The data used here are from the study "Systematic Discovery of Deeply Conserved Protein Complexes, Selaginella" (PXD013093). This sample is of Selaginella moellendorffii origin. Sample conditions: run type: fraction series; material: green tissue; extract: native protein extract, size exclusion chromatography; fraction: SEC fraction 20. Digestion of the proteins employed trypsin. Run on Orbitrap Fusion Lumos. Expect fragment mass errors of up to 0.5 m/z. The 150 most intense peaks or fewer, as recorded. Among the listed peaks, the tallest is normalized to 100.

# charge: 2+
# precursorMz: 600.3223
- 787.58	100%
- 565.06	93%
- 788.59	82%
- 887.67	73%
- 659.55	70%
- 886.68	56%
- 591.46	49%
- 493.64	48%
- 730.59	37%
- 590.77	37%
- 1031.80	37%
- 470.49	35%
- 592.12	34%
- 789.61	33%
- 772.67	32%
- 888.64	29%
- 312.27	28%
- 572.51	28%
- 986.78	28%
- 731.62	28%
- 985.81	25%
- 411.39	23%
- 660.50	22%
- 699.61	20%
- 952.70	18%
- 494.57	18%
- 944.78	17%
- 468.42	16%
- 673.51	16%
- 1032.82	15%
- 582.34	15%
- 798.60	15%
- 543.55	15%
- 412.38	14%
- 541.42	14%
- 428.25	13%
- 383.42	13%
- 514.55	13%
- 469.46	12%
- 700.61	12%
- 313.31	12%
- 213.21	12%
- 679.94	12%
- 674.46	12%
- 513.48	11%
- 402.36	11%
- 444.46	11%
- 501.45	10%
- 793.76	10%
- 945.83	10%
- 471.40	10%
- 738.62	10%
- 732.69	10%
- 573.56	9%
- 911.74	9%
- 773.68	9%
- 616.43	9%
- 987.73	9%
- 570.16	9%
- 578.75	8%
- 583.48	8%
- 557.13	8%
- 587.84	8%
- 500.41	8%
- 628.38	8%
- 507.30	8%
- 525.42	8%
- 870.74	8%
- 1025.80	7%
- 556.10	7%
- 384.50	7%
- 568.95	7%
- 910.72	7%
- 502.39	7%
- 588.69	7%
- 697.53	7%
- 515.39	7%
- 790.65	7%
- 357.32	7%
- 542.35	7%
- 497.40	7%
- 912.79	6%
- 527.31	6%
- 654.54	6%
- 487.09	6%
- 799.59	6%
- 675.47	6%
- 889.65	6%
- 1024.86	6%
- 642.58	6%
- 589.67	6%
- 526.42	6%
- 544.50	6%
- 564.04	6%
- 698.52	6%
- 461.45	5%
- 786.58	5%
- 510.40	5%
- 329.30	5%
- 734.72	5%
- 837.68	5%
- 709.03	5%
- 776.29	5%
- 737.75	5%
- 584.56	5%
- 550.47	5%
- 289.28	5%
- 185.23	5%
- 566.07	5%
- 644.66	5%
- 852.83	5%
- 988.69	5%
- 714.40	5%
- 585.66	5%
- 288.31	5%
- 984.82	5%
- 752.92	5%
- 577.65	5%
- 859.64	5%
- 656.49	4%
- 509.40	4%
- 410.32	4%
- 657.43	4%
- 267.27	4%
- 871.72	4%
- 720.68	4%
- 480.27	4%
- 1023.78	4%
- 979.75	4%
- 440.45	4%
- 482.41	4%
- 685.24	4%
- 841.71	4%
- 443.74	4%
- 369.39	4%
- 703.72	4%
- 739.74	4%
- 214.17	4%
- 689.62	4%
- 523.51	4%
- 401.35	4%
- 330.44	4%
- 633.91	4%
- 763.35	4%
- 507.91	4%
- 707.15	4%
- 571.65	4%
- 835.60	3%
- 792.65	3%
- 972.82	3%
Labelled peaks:
289.28 → y2+
402.36 → y3+
572.51 → y5+
659.55 → y6+
772.67 → y7+
887.67 → y8+
444.46 → y8++
944.78 → y9+
1031.80 → y10+
565.06 → y11++
313.31 → b4+
428.25 → b5+
541.42 → b6+
628.38 → b7+
798.60 → b9+
911.74 → b10+
410.32 → b5-H2O+
591.46 → parent-H2O++
542.35 → b6+ iso1
573.56 → y5+ iso1
660.50 → y6+ iso1
773.68 → y7+ iso1
799.59 → b9+ iso1
888.64 → y8+ iso1
912.79 → b10+ iso1
945.83 → y9+ iso1
1032.82 → y10+ iso1
Best hit: APSGDISGLINR (0.99)
Chemical formula: C50H86N16O18
Error: -0.5 ppm
Matched intensity: 31%
Cleavages seen: 9 of 11
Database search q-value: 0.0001
Residues whose order the peaks leave open: G8-L9, N11-R12